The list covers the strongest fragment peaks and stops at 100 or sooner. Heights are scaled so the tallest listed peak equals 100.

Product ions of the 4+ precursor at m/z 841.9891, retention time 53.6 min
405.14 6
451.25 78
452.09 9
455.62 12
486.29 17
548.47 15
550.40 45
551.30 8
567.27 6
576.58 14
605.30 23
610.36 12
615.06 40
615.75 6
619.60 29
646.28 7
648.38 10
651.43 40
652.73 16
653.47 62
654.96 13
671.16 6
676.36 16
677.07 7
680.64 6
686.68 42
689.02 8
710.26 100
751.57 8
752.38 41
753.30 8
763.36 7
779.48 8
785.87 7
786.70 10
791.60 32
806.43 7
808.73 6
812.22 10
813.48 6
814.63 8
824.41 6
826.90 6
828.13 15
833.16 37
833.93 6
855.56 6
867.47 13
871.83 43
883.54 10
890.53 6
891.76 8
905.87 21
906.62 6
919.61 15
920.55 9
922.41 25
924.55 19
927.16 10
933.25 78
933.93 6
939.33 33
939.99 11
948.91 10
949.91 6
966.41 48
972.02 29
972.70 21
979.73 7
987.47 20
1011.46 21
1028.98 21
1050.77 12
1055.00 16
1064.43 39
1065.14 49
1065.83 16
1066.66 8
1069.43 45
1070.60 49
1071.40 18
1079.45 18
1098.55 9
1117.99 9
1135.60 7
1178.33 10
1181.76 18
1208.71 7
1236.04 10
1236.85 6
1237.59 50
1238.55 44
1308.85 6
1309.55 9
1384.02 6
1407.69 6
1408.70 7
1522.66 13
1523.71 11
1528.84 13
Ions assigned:
- y1 +K[+304.2071], 451.25
- y2 +V, 550.40
- y3 +T, 651.43
- y4 +T, 752.38
- y5 +D, 867.47
- y6 +G, 924.55
- y7 +S, 1011.46
- y9 +PE, 1237.59
- y10++ +A, 654.96
- y11 +V, 1407.69
- y12 +D, 1522.66
- y15++ +SK[+304.2071]D, 1079.45
- y16++ +L, 1135.60
- b5++, 548.47
- b6 +L, 1208.71
- b6++, 605.30
- b7++ +S, 648.38
- b10+++ +K[+304.2071]DD, 653.47
- b11++ +V, 1028.98
- b11+++, 686.68
- b12++ +A, 1065.14
- b12+++, 710.26
- b17+++, 871.83
- b19++ +TT, 1408.70
- b19+++, 939.33
- y1 isotope, 452.09
- y2 isotope, 551.30
- y4 isotope, 753.30
- y9 isotope, 1238.55
- y12 isotope, 1523.71
Best match: [+304.2071]-K[+304.2071]TASVLSK[+304.2071]DDVAPESGDTTVK[+304.2071], probability 99%
Mods: a TMTpro tag on the N-terminus, a TMTpro tag on K1, a TMTpro tag on K8 and a TMTpro tag on K21
Theoretical neutral mass: 3363.9243 Da
Mass error: +0.9 ppm
Share of listed intensity explained: 45%
From protein: Ribosomal L1 domain-containing protein 1 (RSL1D1, O76021)
Taxon: Homo sapiens
Precursor neutral mass: 3363.927 Da

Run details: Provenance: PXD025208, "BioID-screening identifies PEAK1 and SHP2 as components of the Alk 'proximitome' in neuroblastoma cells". Sample origin: Homo sapiens. Experimental condition: strain: neuroblastoma cell line expressing inducible ALK-BirA*; material: cells; extract: streptavidin pull-down of biotinylated proteins. enzyme=trypsin. The spectra come from Orbitrap Fusion Lumos, and fragmentation was by CID. Expect fragment mass errors of up to 0.5 m/z.